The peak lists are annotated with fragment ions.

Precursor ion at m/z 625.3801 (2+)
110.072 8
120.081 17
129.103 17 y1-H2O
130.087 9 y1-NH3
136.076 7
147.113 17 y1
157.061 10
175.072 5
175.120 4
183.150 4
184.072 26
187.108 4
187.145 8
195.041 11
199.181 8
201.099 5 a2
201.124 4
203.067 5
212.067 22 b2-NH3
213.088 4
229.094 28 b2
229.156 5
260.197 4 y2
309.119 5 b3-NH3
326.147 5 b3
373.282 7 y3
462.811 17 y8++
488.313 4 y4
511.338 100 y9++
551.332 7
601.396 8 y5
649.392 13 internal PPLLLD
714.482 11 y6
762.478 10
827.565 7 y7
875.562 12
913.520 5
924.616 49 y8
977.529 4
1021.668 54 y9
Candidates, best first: {"NNPPLLLDLLK": "99%"}
Modifications: none | Chemical formula: C58H100N14O16 | Theoretical neutral mass: 1248.7442 Da | Precursor error: +1.2 ppm | Backbone bonds with an ion: 9 of 10 | Source protein: Peroxisomal biogenesis factor 11 beta (pex11b, Q0P453) | Taxon: Danio rerio

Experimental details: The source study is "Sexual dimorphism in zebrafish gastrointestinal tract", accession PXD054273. Sample: Danio rerio. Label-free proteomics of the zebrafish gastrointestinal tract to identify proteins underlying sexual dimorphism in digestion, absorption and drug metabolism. Sample conditions: material: gastrointestinal tract. Protein cleavage by trypsin. Instrument: Q Exactive HF, HCD.